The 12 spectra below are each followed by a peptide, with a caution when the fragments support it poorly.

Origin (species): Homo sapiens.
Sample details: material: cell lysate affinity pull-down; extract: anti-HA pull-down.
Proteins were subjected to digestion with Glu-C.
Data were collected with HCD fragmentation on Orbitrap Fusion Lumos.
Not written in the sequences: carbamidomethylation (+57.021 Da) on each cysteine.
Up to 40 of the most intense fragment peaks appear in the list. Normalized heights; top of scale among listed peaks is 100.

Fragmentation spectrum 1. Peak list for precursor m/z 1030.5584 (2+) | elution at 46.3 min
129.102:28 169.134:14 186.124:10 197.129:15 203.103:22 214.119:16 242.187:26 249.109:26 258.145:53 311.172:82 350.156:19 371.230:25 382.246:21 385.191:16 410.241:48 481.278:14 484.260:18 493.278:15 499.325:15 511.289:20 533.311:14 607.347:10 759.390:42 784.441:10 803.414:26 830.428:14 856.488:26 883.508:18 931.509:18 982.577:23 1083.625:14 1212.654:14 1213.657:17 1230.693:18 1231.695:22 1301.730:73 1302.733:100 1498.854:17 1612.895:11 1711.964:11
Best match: TGVLKPGMVVTFAPVNVTTE
Match confidence: 99%
PTMs: none | Precursor mass error: -0.1 ppm
Fragment annotation: y2 = 249.109 | y3 = 350.156 | y7 = 759.390 | y8 = 830.428 | b3 = 258.145 | b4 = 371.230 | b5 = 499.325 | b8 = 784.441 | b9 = 883.508 | b10 = 982.577 | b11 = 1083.625 | b12 = 1230.693 | b13 = 1301.730 | b11-18^2+ = 533.311 | b12-17 = 1213.657 | PVN internal = 311.172 | PGMV internal = 385.191 | PVNV internal = 410.241 | PGMVV internal = 484.260 | PVNVT internal = 511.289 | b12 isotope = 1231.695 | b13 isotope = 1302.733

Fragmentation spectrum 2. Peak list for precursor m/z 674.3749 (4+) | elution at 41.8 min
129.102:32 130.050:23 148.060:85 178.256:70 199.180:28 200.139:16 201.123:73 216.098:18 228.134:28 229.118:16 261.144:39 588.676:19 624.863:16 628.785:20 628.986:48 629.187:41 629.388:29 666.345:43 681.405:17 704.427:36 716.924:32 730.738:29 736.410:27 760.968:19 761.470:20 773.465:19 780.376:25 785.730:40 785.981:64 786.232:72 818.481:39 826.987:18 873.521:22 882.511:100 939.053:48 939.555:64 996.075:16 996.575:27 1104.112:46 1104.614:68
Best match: LINDRLKKANLQIDQINTDLNLE
Match confidence: 90%
PTMs: none | Precursor mass error: -0.3 ppm | From protein: Myosin-9 (MYH9, P35579) | Residues: 1747-1769
Fragment annotation: y1 = 148.060 | y2 = 261.144 | b12^2+ = 704.427 | b13^2+ = 760.968 | b14^2+ = 818.481 | b15^2+ = 882.511 | b15^3+ = 588.676 | b16^2+ = 939.053 | b17^2+ = 996.075 | b19^2+ = 1104.112 | b19^3+ = 736.410 | y1-18 = 130.050 | a2 = 199.180 | b13^2+ isotope = 761.470 | b16^2+ isotope = 939.555 | b17^2+ isotope = 996.575 | b19^2+ isotope = 1104.614

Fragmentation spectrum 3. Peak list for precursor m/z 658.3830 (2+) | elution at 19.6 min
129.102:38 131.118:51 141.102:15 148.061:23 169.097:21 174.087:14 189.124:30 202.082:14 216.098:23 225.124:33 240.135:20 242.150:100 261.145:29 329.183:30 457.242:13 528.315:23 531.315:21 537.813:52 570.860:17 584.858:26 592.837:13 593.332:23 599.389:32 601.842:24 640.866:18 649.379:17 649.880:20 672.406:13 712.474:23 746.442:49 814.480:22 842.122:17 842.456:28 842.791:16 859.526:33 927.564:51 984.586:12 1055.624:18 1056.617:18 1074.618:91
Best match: LQSQLSKKAALE
Match confidence: 99%
PTMs: none | Precursor mass error: +0.6 ppm | From protein: Keratin, type I cytoskeletal 9 (KRT9, P35527) | Residues: 384-395
Fragment annotation: y1 = 148.061 | y2 = 261.145 | y5 = 531.315 | y7 = 746.442 | y8 = 859.526 | y10 = 1074.618 | y10^2+ = 537.813 | y11^2+ = 601.842 | b2 = 242.150 | b3 = 329.183 | b4 = 457.242 | b9 = 984.586 | b10 = 1055.624 | b10^2+ = 528.315 | b11^2+ = 584.858 | y11-18^2+ = 592.837 | y11-17^2+ = 593.332 | b2-17 = 225.124 | p-18^2+ = 649.379 | QS internal = 216.098 | p-18^2+ isotope = 649.880

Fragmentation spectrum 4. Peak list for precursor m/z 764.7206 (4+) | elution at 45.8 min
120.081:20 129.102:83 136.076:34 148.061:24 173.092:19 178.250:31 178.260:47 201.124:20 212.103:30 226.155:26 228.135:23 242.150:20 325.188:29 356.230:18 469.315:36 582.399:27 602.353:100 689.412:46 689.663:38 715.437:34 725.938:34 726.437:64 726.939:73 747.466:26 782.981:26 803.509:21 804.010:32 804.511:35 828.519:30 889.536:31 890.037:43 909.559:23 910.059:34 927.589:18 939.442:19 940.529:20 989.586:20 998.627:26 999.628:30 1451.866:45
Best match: LNKLLGKVTIAQGGVLPNIQAVLLPKKTE
Match confidence: 90%
PTMs: none | Precursor mass error: +0.0 ppm
Fragment annotation: y1 = 148.061 | y5 = 602.353 | y6 = 715.437 | y7 = 828.519 | y8 = 927.589 | y9 = 998.627 | y13^2+ = 725.938 | b2 = 228.135 | b3 = 356.230 | b4 = 469.315 | b5 = 582.399 | b16^2+ = 803.509 | b4-18^2+ = 226.155 | LPN internal = 325.188 | b16^2+ isotope = 804.010 | b16^2+ 2nd isotope = 804.511 | y9 isotope = 999.628

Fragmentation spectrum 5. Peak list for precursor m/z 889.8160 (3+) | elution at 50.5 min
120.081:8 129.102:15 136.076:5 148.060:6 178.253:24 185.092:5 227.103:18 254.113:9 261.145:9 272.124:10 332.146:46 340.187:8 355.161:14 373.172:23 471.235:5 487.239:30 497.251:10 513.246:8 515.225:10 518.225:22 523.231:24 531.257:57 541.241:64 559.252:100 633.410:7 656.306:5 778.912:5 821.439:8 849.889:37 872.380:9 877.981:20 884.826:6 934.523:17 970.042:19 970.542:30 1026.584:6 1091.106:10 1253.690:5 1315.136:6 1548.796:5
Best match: VVLAHLGGGSTSRATSFLLALEPELE
Match confidence: 90%
PTMs: none | Precursor mass error: -0.7 ppm | From protein: Dolichyl-diphosphooligosaccharide--protein glycosyltransferase subunit 1 (RPN1, P04843) | Residues: 53-78
Fragment annotation: y1 = 148.060 | y2 = 261.145 | y4 = 487.239 | b6 = 633.410 | b17^2+ = 821.439 | b18^2+ = 877.981 | b19^2+ = 934.523 | b20^2+ = 970.042 | b22^2+ = 1091.106 | F immonium = 120.081 | b20^2+ isotope = 970.542

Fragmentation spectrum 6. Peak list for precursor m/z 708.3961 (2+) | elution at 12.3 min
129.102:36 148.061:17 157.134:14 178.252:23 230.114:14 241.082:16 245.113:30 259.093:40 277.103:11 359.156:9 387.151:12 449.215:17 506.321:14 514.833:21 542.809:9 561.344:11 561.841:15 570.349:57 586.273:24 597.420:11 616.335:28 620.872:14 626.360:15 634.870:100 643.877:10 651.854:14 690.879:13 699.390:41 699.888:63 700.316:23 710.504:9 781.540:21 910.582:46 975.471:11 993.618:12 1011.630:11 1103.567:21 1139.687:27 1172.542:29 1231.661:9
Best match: LAKKRLAETQEE
Match confidence: 99%
PTMs: none | Precursor mass error: -0.2 ppm | From protein: Putative RNA-binding protein Luc7-like 1 (LUC7L, Q9NQ29) | Residues: 103-114
Fragment annotation: y1 = 148.061 | y2 = 277.103 | y8 = 975.471 | y9 = 1103.567 | y10 = 1231.661 | y10^2+ = 616.335 | y11^2+ = 651.854 | b5 = 597.420 | b6 = 710.504 | b7 = 781.540 | b8 = 910.582 | b9 = 1011.630 | b9^2+ = 506.321 | b10 = 1139.687 | b10^2+ = 570.349 | b11^2+ = 634.870 | y2-18 = 259.093 | y3-18 = 387.151 | b9-18 = 993.618 | b10-18^2+ = 561.344 | b10-17^2+ = 561.841 | b11-17^2+ = 626.360 | a2 = 157.134 | p-18^2+ = 699.390 | p-17^2+ = 699.888 | TQ internal = 230.114 | ETQ internal = 359.156

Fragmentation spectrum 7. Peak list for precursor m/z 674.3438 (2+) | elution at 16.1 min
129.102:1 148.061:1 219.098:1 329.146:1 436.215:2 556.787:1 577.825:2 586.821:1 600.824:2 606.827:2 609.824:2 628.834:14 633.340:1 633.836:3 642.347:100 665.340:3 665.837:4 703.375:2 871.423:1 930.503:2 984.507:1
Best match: M(ox)NRNISRLQAE
Match confidence: 90%
PTMs: oxidation on M1 | Precursor mass error: +0.4 ppm | From protein: Keratin, type II cytoskeletal 8 (KRT8, P05787) | Residues: 310-320
Fragment annotation: y1 = 148.061 | y2 = 219.098 | y6 = 703.375 | y8 = 930.503 | b10^2+ = 600.824 | y3-18 = 329.146 | b7-17 = 871.423 | b7-17^2+ = 436.215 | b8-17 = 984.507 | b9-17^2+ = 556.787 | p-64^2+ = 642.347 | p-18^2+ = 665.340 | p-17^2+ = 665.837

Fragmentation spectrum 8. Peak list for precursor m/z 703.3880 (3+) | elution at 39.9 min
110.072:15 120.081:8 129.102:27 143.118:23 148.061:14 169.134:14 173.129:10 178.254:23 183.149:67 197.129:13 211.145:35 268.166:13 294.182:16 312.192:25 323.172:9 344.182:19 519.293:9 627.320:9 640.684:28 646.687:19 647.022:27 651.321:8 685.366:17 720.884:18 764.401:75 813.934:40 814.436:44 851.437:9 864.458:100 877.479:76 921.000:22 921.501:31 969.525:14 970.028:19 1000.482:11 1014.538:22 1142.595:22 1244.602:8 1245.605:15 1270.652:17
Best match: GLPLTVSAVQGAHPVLRYTE
Match confidence: 99%
PTMs: none | Precursor mass error: -0.2 ppm | From protein: Nucleolar protein 6 (NOL6, Q9H6R4) | Residues: 678-697
Fragment annotation: y1 = 148.061 | y7 = 877.479 | y8 = 1014.538 | y10 = 1142.595 | y11 = 1270.652 | y12^2+ = 685.366 | y13^2+ = 720.884 | y14^2+ = 764.401 | y15^2+ = 813.934 | y16^2+ = 864.458 | y17^2+ = 921.000 | y18^2+ = 969.525 | y18^3+ = 646.687 | b3 = 268.166 | y11-17^2+ = 627.320 | a2 = 143.118 | PV-28 internal = 169.134 | LP-28 internal = 183.149 | PV internal = 197.129 | LP internal = 211.145 | PLT-18 internal = 294.182 | PLT internal = 312.192 | H immonium = 110.072 | y18^3+ isotope = 647.022 | y15^2+ isotope = 814.436 | y17^2+ isotope = 921.501 | y18^2+ isotope = 970.028

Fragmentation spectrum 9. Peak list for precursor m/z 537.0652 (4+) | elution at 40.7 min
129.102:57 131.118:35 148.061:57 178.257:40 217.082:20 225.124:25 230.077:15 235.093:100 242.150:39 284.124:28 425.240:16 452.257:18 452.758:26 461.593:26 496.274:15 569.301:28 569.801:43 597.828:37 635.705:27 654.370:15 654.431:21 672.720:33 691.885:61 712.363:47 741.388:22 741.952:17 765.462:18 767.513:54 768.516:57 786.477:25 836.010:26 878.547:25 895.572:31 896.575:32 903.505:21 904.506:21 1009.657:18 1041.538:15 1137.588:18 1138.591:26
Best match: IQTAVRLLLPGELAKHAVSE
Match confidence: 90%
PTMs: none | Precursor mass error: -0.0 ppm
Fragment annotation: y1 = 148.061 | y2 = 235.093 | y7 = 741.388 | y11 = 1137.588 | y11^2+ = 569.301 | b2 = 242.150 | b8 = 895.572 | y2-18 = 217.082 | b2-17 = 225.124 | b5-17 = 496.274 | b7-17 = 765.462 | b8-17 = 878.547 | PGE internal = 284.124 | b8 isotope = 896.575

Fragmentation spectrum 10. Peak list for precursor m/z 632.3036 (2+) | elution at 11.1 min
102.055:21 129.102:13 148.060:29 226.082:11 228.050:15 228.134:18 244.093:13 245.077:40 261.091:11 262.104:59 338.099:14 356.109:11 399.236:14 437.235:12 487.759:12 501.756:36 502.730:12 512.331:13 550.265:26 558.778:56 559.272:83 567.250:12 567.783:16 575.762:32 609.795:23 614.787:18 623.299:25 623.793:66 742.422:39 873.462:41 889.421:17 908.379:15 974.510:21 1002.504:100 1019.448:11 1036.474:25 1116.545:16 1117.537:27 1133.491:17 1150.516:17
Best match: INKRTEMENE
Match confidence: 99%
PTMs: none | Precursor mass error: +0.1 ppm | From protein: Keratin, type II cytoskeletal 8 (KRT8, P05787) | Residues: 183-192
Fragment annotation: y1 = 148.060 | y2 = 262.104 | y7 = 908.379 | y8 = 1036.474 | y9 = 1150.516 | y9^2+ = 575.762 | b2 = 228.134 | b4 = 512.331 | b6 = 742.422 | b7 = 873.462 | b7^2+ = 437.235 | b8 = 1002.504 | b8^2+ = 501.756 | b9 = 1116.545 | b9^2+ = 558.778 | y2-18 = 244.093 | y2-17 = 245.077 | y8-17 = 1019.448 | y9-17 = 1133.491 | y9-17^2+ = 567.250 | b9-17^2+ = 550.265 | a8 = 974.510 | p-18^2+ = 623.299 | p-17^2+ = 623.793 | EM internal = 261.091 | E immonium = 102.055

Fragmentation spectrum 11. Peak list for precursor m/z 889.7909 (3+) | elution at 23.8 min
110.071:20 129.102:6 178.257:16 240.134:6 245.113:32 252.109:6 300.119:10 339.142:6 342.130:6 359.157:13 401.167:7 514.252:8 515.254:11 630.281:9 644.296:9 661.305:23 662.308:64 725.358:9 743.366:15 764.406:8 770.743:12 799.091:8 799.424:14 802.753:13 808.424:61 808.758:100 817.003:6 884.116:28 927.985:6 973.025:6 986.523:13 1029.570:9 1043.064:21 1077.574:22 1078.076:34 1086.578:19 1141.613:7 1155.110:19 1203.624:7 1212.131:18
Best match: EKPGDRGKLARASGNYATVISHNPE
Match confidence: 60%
Fragment annotation: y2 = 245.113 | y3 = 359.157 | b19^2+ = 986.523 | b20^2+ = 1043.064 | b21^2+ = 1086.578 | b22^2+ = 1155.110 | b23^2+ = 1212.131 | y3-17 = 342.130 | b2-18 = 240.134 | b18-18^2+ = 927.985 | b21-18^2+ = 1077.574 | b21-17^2+ = 1078.076 | b23-17^2+ = 1203.624 | p-17^3+ = 884.116 | SHN internal = 339.142 | H immonium = 110.071

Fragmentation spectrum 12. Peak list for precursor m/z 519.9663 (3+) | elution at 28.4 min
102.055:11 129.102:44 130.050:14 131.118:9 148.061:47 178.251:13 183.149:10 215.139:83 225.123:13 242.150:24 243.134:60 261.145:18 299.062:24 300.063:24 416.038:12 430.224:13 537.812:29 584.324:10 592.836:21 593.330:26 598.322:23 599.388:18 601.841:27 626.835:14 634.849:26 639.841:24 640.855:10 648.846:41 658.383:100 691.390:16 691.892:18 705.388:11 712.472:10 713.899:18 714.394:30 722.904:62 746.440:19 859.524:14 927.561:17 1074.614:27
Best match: IELQSQLSKKAALE
Match confidence: 99%
PTMs: none | Precursor mass error: -0.2 ppm | From protein: Keratin, type I cytoskeletal 9 (KRT9, P35527) | Residues: 382-395
Fragment annotation: y1 = 148.061 | y2 = 261.145 | y7 = 746.440 | y8 = 859.524 | y10 = 1074.614 | y10^2+ = 537.812 | y11^2+ = 601.841 | y12^2+ = 658.383 | y13^2+ = 722.904 | b2 = 243.134 | y1-18 = 130.050 | y11-18^2+ = 592.836 | y11-17^2+ = 593.330 | y13-18^2+ = 713.899 | y13-17^2+ = 714.394 | b2-18 = 225.123 | a2 = 215.139 | LQ internal = 242.150 | E immonium = 102.055